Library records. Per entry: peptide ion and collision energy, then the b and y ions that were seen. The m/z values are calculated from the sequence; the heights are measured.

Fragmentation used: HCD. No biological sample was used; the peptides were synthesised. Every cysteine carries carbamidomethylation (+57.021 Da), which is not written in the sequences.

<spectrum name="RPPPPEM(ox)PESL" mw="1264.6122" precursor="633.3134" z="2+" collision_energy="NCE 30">
<peak_mz>132.102 219.134 254.161 337.685 351.214 411.202 445.229 448.267 459.729 524.250 567.766 674.362 818.360 821.397 915.413 1012.466 1047.493 1134.525</peak_mz>
<intensity>500 2400 9999 300 300 3000 4699 200 500 2099 1800 2600 400 9901 300 3000 1400 200</intensity>
<annotation>"y1" "y2" "b2" "b6(2+)" "b3" "b7(2+)" "y4" "b4" "b8(2+)" "b9(2+)" "b10(2+)" "b6" "y7" "b7" "y8" "y9" "b9" "b10"</annotation>
</spectrum>

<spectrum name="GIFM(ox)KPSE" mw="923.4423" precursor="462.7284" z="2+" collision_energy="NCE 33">
<peak_mz>148.060 171.113 235.092 318.181 332.145 377.676 434.218 460.240 465.217 593.312 607.276 754.344</peak_mz>
<intensity>1899 3000 1400 900 8100 4099 200 9999 200 200 5297 5600</intensity>
<annotation>"y1" "b2" "y2" "b3" "y3" "y6(2+)" "y7(2+)" "y4" "b4" "b5" "y5" "y6"</annotation>
</spectrum>

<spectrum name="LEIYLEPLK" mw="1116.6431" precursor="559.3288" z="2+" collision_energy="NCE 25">
<peak_mz>147.113 243.134 356.218 357.250 381.723 438.265 486.292 502.787 519.281 599.376 632.365 761.408 762.440 875.524 1004.566</peak_mz>
<intensity>300 9999 1700 1400 100 1500 1100 100 600 2199 200 200 6000 9901 1300</intensity>
<annotation>"y1" "b2" "b3" "y3" "y6(2+)" "y7(2+)" "y4" "y8(2+)" "b4" "y5" "b5" "b6" "y6" "y7" "y8"</annotation>
</spectrum>

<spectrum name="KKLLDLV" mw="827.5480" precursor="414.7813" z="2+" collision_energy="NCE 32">
<peak_mz>118.086 231.170 242.186 257.197 299.700 346.197 356.242 370.281 483.365 598.392 700.460 711.476</peak_mz>
<intensity>9999 3100 1700 1999 1899 200 800 2500 2800 9901 800 5000</intensity>
<annotation>"y1" "y2" "b4(2+)" "b2" "b5(2+)" "y3" "b6(2+)" "b3" "b4" "b5" "y6" "b6"</annotation>
</spectrum>

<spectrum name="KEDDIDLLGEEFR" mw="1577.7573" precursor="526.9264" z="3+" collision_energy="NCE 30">
<peak_mz>175.119 319.151 322.187 358.659 373.172 375.693 451.230 488.199 580.273 601.283 637.294 716.310 750.378 829.394 863.462 942.478</peak_mz>
<intensity>600 200 1200 300 200 600 1300 500 1100 700 9999 3601 1700 3899 200 200</intensity>
<annotation>"y1" "y5(2+)" "y2" "b6(2+)" "b3" "y6(2+)" "y3" "b4" "y4" "b5" "y5" "b6" "y6" "b7" "y7" "b8"</annotation>
</spectrum>

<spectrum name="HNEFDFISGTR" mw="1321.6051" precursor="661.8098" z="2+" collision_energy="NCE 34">
<peak_mz>175.119 252.109 333.188 381.152 420.220 533.304 643.247 680.373 795.400 942.468 1071.510 1185.553</peak_mz>
<intensity>3200 6000 600 1800 1500 1200 500 6098 2800 5497 6298 9999</intensity>
<annotation>"y1" "b2" "y3" "b3" "y4" "y5" "b5" "y6" "y7" "y8" "y9" "y10"</annotation>
</spectrum>

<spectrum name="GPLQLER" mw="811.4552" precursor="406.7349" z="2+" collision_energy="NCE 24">
<peak_mz>155.081 175.119 268.166 304.162 329.698 378.224 396.224 417.246 509.308 545.304 658.388</peak_mz>
<intensity>6899 1200 1899 1800 500 4799 900 6000 200 9999 8700</intensity>
<annotation>"b2" "y1" "b3" "y2" "y5(2+)" "y6(2+)" "b4" "y3" "b5" "y4" "y5"</annotation>
</spectrum>

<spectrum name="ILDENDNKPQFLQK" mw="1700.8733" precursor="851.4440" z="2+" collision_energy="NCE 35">
<peak_mz>147.113 227.175 275.171 342.202 388.255 535.324 680.846 700.315 738.360 760.435 794.902 888.530 1002.573 1117.600 1231.643 1475.713</peak_mz>
<intensity>1800 2600 1800 2500 1700 2199 900 300 500 9999 300 1100 1700 1200 1100 1400</intensity>
<annotation>"y1" "b2" "y2" "b3" "y3" "y4" "y11(2+)" "b6" "y12(2+)" "y6" "y13(2+)" "y7" "y8" "y9" "y10" "y12"</annotation>
</spectrum>

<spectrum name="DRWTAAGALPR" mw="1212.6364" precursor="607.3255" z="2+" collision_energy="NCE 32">
<peak_mz>175.119 272.135 272.172 385.256 415.201 458.215 513.314 549.812 584.352 655.389 756.436 758.358 829.395 942.516 1039.532</peak_mz>
<intensity>700 1000 800 200 100 200 700 9999 800 1000 1200 300 1000 2900 200</intensity>
<annotation>"y1" "b2" "y2" "y3" "b8(2+)" "b3" "y5" "y10(2+)" "y6" "y7" "y8" "b7" "b8" "y9" "b10"</annotation>
</spectrum>

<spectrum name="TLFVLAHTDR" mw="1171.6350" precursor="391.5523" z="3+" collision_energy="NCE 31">
<peak_mz>175.119 215.139 264.630 290.146 300.148 356.690 391.194 406.225 479.759 528.253 599.290 712.374 811.442</peak_mz>
<intensity>3798 2300 3701 400 2500 4199 4199 2199 1500 5000 8197 9999 1300</intensity>
<annotation>"y1" "b2" "y4(2+)" "y2" "y5(2+)" "y6(2+)" "y3" "y7(2+)" "y8(2+)" "y4" "y5" "y6" "y7"</annotation>
</spectrum>

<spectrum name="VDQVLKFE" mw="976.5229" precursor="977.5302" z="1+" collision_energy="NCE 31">
<peak_mz>215.103 295.129 343.161 423.224 442.230 536.308 555.314 635.376 763.435 830.477</peak_mz>
<intensity>400 800 9999 3100 5497 1700 1800 300 300 2500</intensity>
<annotation>"b2" "y2" "b3" "y3" "b4" "y4" "b5" "y5" "y6" "b7"</annotation>
</spectrum>